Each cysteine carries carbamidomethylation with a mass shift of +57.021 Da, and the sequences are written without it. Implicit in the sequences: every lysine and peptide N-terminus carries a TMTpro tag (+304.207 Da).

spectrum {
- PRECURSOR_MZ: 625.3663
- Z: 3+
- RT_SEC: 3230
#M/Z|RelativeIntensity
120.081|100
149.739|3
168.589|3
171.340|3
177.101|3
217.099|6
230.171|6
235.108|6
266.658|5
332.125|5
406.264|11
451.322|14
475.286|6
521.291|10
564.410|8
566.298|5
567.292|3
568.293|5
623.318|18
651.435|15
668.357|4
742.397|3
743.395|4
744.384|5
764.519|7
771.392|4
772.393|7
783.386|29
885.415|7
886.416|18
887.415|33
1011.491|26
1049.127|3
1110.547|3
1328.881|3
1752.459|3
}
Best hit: TDFDLDVISLK (prob. 0.99)
Modified residues: only the fixed ones
Chemical formula: C73[13C]14H142N14[15N]4O26
Precursor error: +4.1 ppm
Explained intensity: 58%
Bond coverage: 9 of 10
Protein match: Glutamate receptor ionotropic, kainate 2 (Grik2, P39087)
Position in protein: 385-395
Explained peaks:
ion	m/z
imm F	120.081
b1	406.264
y1	451.322
b2	521.291
y2	564.410
y3	651.435
b3	668.357
y4	764.519
b4	783.386
b6	1011.491
b7	1110.547

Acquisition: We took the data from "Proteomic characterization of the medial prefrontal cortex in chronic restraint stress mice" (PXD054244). Sampled organism(s): Mus musculus. Conditions of this sample: material: medial prefrontal cortex. Protein cleavage by trypsin. Spectrometer: Orbitrap Fusion Lumos.